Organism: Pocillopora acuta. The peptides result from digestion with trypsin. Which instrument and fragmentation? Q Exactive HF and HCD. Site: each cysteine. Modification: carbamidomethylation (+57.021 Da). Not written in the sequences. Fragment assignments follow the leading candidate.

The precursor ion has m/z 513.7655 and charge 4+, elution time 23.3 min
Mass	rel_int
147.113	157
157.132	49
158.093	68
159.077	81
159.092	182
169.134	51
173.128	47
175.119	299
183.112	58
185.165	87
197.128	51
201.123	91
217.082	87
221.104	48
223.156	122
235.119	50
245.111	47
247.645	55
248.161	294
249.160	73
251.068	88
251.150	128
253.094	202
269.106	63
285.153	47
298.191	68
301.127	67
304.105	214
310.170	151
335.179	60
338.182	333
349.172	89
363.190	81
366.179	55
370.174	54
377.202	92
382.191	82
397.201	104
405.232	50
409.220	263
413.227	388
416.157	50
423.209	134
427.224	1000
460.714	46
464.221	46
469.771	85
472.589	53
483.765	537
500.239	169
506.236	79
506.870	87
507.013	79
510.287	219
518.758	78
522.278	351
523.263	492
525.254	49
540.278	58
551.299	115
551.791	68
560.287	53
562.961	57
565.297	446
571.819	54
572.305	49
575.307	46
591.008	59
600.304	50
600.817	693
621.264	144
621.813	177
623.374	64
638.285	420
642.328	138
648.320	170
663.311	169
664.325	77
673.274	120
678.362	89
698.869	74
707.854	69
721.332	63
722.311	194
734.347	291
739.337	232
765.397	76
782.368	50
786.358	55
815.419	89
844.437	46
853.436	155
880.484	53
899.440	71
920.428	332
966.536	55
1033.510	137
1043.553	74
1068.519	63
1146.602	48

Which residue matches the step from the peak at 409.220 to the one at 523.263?
Observed 114.043, residue mass 114.043, matched to asparagine (N).

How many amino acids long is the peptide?
Its length is 17 residues.

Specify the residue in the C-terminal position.
R, that is, arginine.

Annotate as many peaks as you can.
mz,ion
175.119,y1+ +R
338.182,y2+ +Y
409.220,y3+ +A
523.263,y4+ +N
638.285,y5+ +D
739.337,y6+ +T
370.174,y6++
600.304,y10++
815.419,y14++
423.209,b3+ +RHE
522.278,b4+ +V
310.170,b5++ +P
853.436,b7+ +PH
427.224,b7++
285.153,b7+++
966.536,b8+ +I
483.765,b8++
565.297,b9++ +Y
377.202,b9+++
600.817,b10++ +A
765.397,b13++ +ITD
158.093,y1-NH3+
506.236,y4-NH3+
621.264,y5-NH3+
721.332,y6-H2O+
722.311,y6-NH3+
1068.519,y9-H2O+
698.869,b12-H2O++
169.134,internal VP-CO
197.128,internal VP
217.082,internal TD
223.156,internal HI-CO
235.119,internal PH
251.150,internal HI
366.179,internal HEV

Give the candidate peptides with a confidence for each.
RHEVPPHIYAITDNAYR [firm, 99%]

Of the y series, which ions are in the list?
y1, y2, y3, y4, y5, y6, y10 and y14.

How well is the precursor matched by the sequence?
By calculation the m/z is 513.7657, which means an error of -0.4 ppm.

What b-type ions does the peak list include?
b3, b4, b5, b7, b8, b9, b10 and b13.